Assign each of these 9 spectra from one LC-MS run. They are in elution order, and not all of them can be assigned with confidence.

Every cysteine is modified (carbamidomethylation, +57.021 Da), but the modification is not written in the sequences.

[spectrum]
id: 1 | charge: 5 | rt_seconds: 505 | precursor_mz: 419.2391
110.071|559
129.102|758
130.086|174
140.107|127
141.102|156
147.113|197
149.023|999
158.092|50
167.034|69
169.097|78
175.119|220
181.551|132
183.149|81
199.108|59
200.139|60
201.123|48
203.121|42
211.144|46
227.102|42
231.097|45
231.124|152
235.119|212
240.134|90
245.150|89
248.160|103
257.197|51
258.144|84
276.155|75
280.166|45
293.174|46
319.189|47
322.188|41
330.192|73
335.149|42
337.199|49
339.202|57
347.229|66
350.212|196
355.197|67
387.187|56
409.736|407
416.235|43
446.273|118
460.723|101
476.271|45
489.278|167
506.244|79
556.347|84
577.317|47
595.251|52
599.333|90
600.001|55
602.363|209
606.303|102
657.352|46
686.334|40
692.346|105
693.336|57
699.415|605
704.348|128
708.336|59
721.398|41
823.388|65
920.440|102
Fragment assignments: 147.11 (y(1) +K), 276.16 (y(2) +E), 506.24 (y(4) +TE), 704.35 (y(6) +PT), 657.35 (y(11)^2+), 721.40 (y(12)^2+ +K), 599.33 (y(15)^3+ +PEK), 129.10 (y(1)-H2O), 130.09 (y(1)-NH3), 258.14 (y(2)-H2O), 387.19 (y(3)-H2O), 686.33 (y(6)-H2O), 280.17 (b(3)-NH3)
Top hit: KPAPEKKPAEKK(prop)PTTEEK
Estimated probability: 20%
Next best: KPAPEKKPAEK(prop)KPTTEEK (prob. 15%)
The site of the modification is ambiguous.

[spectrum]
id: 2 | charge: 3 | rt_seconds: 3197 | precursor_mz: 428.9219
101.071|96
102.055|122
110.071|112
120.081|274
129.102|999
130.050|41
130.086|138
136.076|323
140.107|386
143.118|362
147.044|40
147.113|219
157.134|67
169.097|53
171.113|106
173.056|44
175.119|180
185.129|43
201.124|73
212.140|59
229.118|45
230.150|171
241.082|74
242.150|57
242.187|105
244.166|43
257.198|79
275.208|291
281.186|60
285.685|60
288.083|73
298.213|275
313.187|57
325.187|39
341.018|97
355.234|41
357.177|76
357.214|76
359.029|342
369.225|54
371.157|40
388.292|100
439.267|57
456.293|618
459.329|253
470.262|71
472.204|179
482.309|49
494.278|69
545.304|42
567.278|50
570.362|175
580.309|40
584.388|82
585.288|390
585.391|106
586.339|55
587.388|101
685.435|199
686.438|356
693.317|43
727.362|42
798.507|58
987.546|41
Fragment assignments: 147.11 (y(1) +K), 275.21 (y(2) +K), 388.29 (y(3) +I), 459.33 (y(4) +A), 587.39 (y(5) +Q), 987.55 (y(9)), 494.28 (y(9)^2+), 586.34 (y(10)^2+ +K(prop)), 298.21 (b(2) +LK(prop)), 355.23 (b(3) +G), 470.26 (b(4) +D), 585.29 (b(5) +D), 129.10 (y(1)-H2O), 130.09 (y(1)-NH3), 257.20 (y(2)-H2O), 570.36 (y(5)-NH3), 285.69 (y(5)-NH3^2+), 281.19 (b(2)-NH3), 567.28 (b(5)-H2O), 288.08 (int. GDD), 313.19 (int. LQA), 357.18 (int. K(prop)GD), 472.20 (int. K(prop)GDD), 101.07 (immonium Q)
Top hit: LK(prop)GDDLQAIKK
Estimated probability: 75%

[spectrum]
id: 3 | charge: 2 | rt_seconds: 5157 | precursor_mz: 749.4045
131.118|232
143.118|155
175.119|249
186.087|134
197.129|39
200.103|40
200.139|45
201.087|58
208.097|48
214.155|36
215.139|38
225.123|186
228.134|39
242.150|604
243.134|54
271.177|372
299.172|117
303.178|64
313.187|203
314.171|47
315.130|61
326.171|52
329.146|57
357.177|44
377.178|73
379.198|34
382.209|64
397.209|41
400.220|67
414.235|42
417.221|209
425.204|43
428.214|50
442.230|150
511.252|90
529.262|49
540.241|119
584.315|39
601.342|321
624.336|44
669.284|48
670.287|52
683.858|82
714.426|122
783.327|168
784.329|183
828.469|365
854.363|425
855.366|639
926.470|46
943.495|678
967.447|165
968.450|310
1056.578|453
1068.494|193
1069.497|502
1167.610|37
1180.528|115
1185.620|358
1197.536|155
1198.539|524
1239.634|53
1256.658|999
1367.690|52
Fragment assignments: 175.12 (y(1) +R), 303.18 (y(2) +Q), 417.22 (y(3) +N), 601.34 (y(4) +K(prop)), 714.43 (y(5) +I), 828.47 (y(6) +N), 943.50 (y(7) +D), 1056.58 (y(8) +I), 1185.62 (y(9) +E), 1256.66 (y(10) +A), 242.15 (b(2) +LQ), 313.19 (b(3) +A), 442.23 (b(4) +E), 584.32 (y(4)-NH3), 926.47 (y(7)-NH3), 1167.61 (y(9)-H2O), 1239.63 (y(10)-NH3), 1367.69 (y(11)-NH3), 683.86 (y(11)-H2O^2+), 225.12 (b(2)-NH3), 425.20 (b(4)-NH3), 214.16 (a(2)), 414.24 (a(4)), 200.10 (int. QA), 200.14 (int. NI-CO), 201.09 (int. AE), 215.14 (int. EI-CO), 228.13 (int. NI), 243.13 (int. EI), 271.18 (int. K(prop)N-CO), 299.17 (int. K(prop)N), 314.17 (int. AEI), 329.15 (int. QAE)
Top hit: LQAEIDNIK(prop)NQR
Estimated probability: 90%
Error: -0.2 ppm
Cleavages seen: 10 of 11
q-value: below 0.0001
Taxon: Homo sapiens

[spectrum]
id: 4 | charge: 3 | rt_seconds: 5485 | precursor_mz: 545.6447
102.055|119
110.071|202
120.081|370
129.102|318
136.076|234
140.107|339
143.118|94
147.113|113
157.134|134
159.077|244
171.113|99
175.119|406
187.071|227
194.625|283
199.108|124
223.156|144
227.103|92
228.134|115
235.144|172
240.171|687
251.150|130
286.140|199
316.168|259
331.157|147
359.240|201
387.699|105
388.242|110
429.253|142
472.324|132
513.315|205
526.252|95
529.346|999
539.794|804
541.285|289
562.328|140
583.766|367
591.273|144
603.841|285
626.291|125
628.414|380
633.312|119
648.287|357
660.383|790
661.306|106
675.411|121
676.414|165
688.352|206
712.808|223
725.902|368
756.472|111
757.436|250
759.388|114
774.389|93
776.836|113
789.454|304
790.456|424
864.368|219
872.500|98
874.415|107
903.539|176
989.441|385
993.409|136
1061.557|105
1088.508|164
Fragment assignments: 175.12 (y(1) +R), 388.24 (y(3) +GR), 194.63 (y(3)^2+), 539.79 (y(9)^2+), 603.84 (y(10)^2+ +K), 660.38 (y(11)^2+ +L), 725.90 (y(12)^2+ +M), 316.17 (b(2) +K(prop)M), 429.25 (b(3) +L), 872.50 (b(7)), 633.31 (y(5)-NH3), 1061.56 (y(9)-NH3), 157.13 (a(1)), 120.08 (immonium F)
Top hit: K(prop)MLKPAFIFDGRR
Estimated probability: 90%
Error: -0.2 ppm
Cleavages seen: 7 of 12
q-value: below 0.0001
Taxon: Homo sapiens

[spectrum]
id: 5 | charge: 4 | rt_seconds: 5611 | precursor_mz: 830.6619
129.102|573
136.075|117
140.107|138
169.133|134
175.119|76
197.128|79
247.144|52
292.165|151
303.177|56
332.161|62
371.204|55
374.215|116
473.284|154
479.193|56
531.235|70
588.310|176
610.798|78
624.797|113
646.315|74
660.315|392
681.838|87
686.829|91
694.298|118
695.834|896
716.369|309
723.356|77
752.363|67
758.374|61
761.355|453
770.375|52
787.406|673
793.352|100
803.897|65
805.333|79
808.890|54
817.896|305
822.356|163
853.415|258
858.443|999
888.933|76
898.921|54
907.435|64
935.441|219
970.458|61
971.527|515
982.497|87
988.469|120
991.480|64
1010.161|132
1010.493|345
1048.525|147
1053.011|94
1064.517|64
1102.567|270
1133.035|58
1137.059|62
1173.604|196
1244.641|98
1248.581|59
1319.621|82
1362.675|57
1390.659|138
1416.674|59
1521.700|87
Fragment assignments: 371.20 (y(3) +HSK), 531.24 (y(4) +C), 694.30 (y(5) +Y), 822.36 (y(6) +Q), 935.44 (y(7) +I), 1048.53 (y(8) +L), 982.50 (y(15)^2+), 1416.67 (y(22)^2+), 1010.16 (y(24)^3+ +PV), 292.17 (b(2) +YK), 129.10 (y(1)-H2O), 805.33 (y(6)-NH3), 907.44 (b(15)-NH3^2+), 136.08 (immonium Y), 1010.49 (y(24)^3+ isotope)
Top hit: YKPVTNQVECHPYLTQEK(prop)LIQYCHSK
Estimated probability: 35%

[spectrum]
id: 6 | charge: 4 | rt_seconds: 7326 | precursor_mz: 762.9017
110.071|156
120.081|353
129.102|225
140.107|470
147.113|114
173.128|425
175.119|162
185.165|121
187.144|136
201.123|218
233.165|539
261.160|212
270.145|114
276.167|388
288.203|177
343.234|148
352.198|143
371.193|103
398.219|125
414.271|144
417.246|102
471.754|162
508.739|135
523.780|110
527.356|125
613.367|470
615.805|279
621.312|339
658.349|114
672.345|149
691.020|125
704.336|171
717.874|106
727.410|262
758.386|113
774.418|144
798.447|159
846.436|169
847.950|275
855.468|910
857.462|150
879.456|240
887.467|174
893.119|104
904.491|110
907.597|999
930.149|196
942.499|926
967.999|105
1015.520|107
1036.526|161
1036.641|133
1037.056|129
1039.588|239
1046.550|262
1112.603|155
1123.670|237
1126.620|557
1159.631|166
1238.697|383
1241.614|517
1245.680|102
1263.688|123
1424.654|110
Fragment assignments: 147.11 (y(1) +K), 343.23 (y(3) +PV), 1015.52 (y(8)), 1241.61 (y(10) +PE), 621.31 (y(10)^2+), 930.15 (y(23)^3+), 261.16 (b(2) +FL), 847.95 (b(14)^2+), 904.49 (b(15)^2+ +L), 129.10 (y(1)-H2O), 774.42 (b(13)-H2O^2+), 233.17 (a(2)), 371.19 (int. EGK(prop)), 110.07 (immonium H), 120.08 (immonium F)
Top hit: FLEGK(prop)IKPHLMSQELPEDWDKQPVK
Estimated probability: 20%
Next best: FLEGKIK(prop)PHLMSQELPEDWDKQPVK (prob. 15%)
The site of the modification is ambiguous.

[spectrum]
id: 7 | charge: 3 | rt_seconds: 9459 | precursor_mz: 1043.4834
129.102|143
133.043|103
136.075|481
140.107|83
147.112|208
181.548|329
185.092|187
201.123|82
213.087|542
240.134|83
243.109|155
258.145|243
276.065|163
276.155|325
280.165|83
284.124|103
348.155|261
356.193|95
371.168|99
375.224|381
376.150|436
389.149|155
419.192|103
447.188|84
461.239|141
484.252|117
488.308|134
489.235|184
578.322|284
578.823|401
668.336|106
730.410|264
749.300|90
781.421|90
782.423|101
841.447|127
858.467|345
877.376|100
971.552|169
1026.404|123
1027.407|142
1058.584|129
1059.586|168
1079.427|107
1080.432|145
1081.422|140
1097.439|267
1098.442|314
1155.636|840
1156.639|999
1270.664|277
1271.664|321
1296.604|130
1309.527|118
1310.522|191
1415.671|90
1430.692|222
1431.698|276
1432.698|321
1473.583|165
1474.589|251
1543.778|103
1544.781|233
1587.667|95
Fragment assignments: 147.11 (y(1) +K), 276.16 (y(2) +E), 375.22 (y(3) +V), 488.31 (y(4) +I), 730.41 (y(6) +NQ), 858.47 (y(7) +Q), 971.55 (y(8) +I), 1058.58 (y(9) +S), 1155.64 (y(10) +P), 578.32 (y(10)^2+), 1270.66 (y(11) +D), 1430.69 (y(12) +C), 1543.78 (y(13) +L), 1026.40 (b(9)), 1097.44 (b(10) +A), 1309.53 (b(12) +PD), 129.10 (y(1)-H2O), 258.15 (y(2)-H2O), 841.45 (y(7)-NH3), 1079.43 (b(10)-H2O), 284.12 (int. APD), 356.19 (int. IQN), 371.17 (int. QNQ), 376.15 (int. PDY), 389.15 (int. LCD), 447.19 (int. APDY), 484.25 (int. IQNQ), 489.24 (int. PDYI), 668.34 (int. PSIQNQ), 133.04 (immonium C(cam)), 136.08 (immonium Y), 578.82 (y(10)^2+ isotope), 1027.41 (b(9) isotope), 1059.59 (y(9) isotope), 1098.44 (b(10) isotope), 1156.64 (y(10) isotope), 1271.66 (y(11) isotope), 1431.70 (y(12) isotope), 1432.70 (y(12) 2nd isotope)
Top hit: FMN(deam)SGQTCVAPDYILCDPSIQNQIVEK
Estimated probability: 85%
Next best: FMNSGQ(deam)TCVAPDYILCDPSIQNQIVEK (prob. 10%)
The site of the modification is ambiguous.
Error: -0.5 ppm
Cleavages seen: 15 of 26
Taxon: Homo sapiens

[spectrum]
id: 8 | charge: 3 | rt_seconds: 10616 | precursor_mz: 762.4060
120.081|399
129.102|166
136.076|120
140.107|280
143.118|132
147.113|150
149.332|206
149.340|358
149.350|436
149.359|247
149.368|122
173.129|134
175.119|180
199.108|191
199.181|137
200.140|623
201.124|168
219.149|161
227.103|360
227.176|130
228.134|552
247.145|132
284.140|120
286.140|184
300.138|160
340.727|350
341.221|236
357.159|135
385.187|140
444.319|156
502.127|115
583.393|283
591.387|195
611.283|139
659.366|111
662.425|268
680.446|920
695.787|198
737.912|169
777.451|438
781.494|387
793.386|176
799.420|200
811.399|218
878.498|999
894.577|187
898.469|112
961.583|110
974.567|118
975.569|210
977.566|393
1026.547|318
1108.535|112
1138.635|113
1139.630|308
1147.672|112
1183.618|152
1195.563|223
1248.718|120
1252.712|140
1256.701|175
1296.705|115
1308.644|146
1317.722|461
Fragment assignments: 147.11 (y(1) +K), 444.32 (y(3) +K(prop)L), 591.39 (y(4) +F), 662.43 (y(5) +A), 777.45 (y(6) +D), 878.50 (y(7) +T), 977.57 (y(8) +V), 1147.67 (y(10) +GL), 1248.72 (y(11) +T), 737.91 (y(13)^2+ +PE), 201.12 (b(2) +LS), 811.40 (b(7)), 1195.56 (b(11)), 1308.64 (b(12) +L), 129.10 (y(1)-H2O), 793.39 (b(7)-H2O), 173.13 (a(2)), 385.19 (int. PWT), 611.28 (int. PEPWT), 120.08 (immonium F)
Top hit: LSPEPWTPETGLVTDAFK(prop)LK
Estimated probability: 90%
Error: -1.3 ppm
Cleavages seen: 12 of 19
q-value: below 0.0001

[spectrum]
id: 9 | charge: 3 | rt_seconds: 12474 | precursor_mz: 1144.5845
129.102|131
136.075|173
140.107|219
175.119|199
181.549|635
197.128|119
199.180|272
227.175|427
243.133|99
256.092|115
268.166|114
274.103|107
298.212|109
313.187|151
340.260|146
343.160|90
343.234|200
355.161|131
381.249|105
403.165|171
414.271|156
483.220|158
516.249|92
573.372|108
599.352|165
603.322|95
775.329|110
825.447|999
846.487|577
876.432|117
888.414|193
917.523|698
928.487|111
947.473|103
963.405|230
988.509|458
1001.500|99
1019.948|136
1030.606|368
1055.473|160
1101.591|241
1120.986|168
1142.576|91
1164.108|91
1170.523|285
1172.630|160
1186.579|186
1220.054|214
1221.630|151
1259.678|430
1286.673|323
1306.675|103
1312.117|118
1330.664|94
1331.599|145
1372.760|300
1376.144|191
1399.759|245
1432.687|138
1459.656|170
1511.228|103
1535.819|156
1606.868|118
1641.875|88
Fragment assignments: 175.12 (y(1) +R), 1164.11 (y(21)^2+), 1221.63 (y(22)^2+ +N(deam)), 1330.66 (y(24)^2+ +SM), 1511.23 (y(27)^2+ +TME), 227.18 (b(2) +LL), 340.26 (b(3) +L), 199.18 (a(2)), 136.08 (immonium Y)
Top hit: LLLATMESMN(deam)GGKLYSNAYLNDLAGCIKTLR
Estimated probability: 55%

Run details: The study covers Escherichia coli and Homo sapiens. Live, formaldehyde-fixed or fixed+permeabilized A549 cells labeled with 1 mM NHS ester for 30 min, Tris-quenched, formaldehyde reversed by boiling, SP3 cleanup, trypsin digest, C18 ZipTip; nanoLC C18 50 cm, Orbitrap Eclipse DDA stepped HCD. Sample details: strain: A549; material: cells; treatment: no fixation; dose: 1 mM labeling reagent; time: 30 min labeling; medium: Ham's F-12K with 10% FBS. Enzyme used for proteolysis: trypsin. Mass spectrometer Orbitrap Eclipse, fragmentation HCD.